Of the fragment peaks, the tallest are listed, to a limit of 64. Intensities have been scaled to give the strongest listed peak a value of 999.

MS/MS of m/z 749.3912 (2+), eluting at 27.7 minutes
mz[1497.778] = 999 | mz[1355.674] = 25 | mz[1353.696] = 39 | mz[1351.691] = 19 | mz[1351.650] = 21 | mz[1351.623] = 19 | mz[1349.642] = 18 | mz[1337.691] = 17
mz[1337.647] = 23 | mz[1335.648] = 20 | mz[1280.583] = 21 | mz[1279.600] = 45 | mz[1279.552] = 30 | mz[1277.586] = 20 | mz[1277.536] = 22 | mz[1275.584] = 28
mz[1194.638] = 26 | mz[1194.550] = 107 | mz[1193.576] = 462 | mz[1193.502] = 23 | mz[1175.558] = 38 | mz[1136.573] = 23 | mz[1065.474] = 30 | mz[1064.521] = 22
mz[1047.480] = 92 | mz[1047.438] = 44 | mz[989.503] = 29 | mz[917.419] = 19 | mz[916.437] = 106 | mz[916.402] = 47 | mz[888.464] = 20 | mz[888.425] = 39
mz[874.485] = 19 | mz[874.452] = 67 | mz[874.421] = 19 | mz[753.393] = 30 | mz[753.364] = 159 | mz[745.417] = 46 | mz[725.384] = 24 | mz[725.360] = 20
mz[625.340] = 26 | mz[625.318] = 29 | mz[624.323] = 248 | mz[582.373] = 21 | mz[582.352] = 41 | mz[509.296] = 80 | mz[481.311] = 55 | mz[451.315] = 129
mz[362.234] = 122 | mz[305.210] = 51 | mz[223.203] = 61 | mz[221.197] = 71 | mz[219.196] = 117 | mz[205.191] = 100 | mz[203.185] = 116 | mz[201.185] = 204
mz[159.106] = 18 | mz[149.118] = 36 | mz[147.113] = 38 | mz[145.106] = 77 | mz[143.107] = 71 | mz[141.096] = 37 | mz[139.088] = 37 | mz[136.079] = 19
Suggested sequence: (+304.21)-GFDEYMK(+304.21)
Probability correct: 99%
Not ruled out: none
Mods: an iTRAQ 8-plex tag on the N-terminus and an iTRAQ 8-plex tag on K7 | Matched intensity: 48% | Stretches of unproven order: none
Peaks accounted for:
mz[1497.778] = 999 "precursor" | mz[1355.674] = 25 "none" | mz[1353.696] = 39 "none" | mz[1351.691] = 19 "none" | mz[1351.650] = 21 "none" | mz[1351.623] = 19 "none" | mz[1349.642] = 18 "none" | mz[1337.691] = 17 "none"
mz[1337.647] = 23 "none" | mz[1335.648] = 20 "none" | mz[1280.583] = 21 "none" | mz[1279.600] = 45 "none" | mz[1279.552] = 30 "none" | mz[1277.586] = 20 "none" | mz[1277.536] = 22 "none" | mz[1275.584] = 28 "none"
mz[1194.638] = 26 "none" | mz[1194.550] = 107 "none" | mz[1193.576] = 462 "none" | mz[1193.502] = 23 "none" | mz[1175.558] = 38 "none" | mz[1136.573] = 23 "y6" | mz[1065.474] = 30 "none" | mz[1064.521] = 22 "none"
mz[1047.480] = 92 "b6" | mz[1047.438] = 44 "none" | mz[989.503] = 29 "y5" | mz[917.419] = 19 "none" | mz[916.437] = 106 "b5" | mz[916.402] = 47 "none" | mz[888.464] = 20 "none" | mz[888.425] = 39 "none"
mz[874.485] = 19 "none" | mz[874.452] = 67 "y4" | mz[874.421] = 19 "none" | mz[753.393] = 30 "none" | mz[753.364] = 159 "b4" | mz[745.417] = 46 "y3" | mz[725.384] = 24 "none" | mz[725.360] = 20 "none"
mz[625.340] = 26 "none" | mz[625.318] = 29 "none" | mz[624.323] = 248 "b3" | mz[582.373] = 21 "none" | mz[582.352] = 41 "y2" | mz[509.296] = 80 "b2" | mz[481.311] = 55 "a2" | mz[451.315] = 129 "y1"
mz[362.234] = 122 "b1" | mz[305.210] = 51 "whole tag" | mz[223.203] = 61 "none" | mz[221.197] = 71 "none" | mz[219.196] = 117 "none" | mz[205.191] = 100 "none" | mz[203.185] = 116 "none" | mz[201.185] = 204 "none"
mz[159.106] = 18 "none" | mz[149.118] = 36 "none" | mz[147.113] = 38 "none" | mz[145.106] = 77 "none" | mz[143.107] = 71 "none" | mz[141.096] = 37 "none" | mz[139.088] = 37 "none" | mz[136.079] = 19 "none"

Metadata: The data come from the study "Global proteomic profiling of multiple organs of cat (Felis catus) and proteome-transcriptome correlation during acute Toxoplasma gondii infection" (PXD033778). Sample species: Felis catus. The digestion used trypsin. The measurements were made on TripleTOF 5600.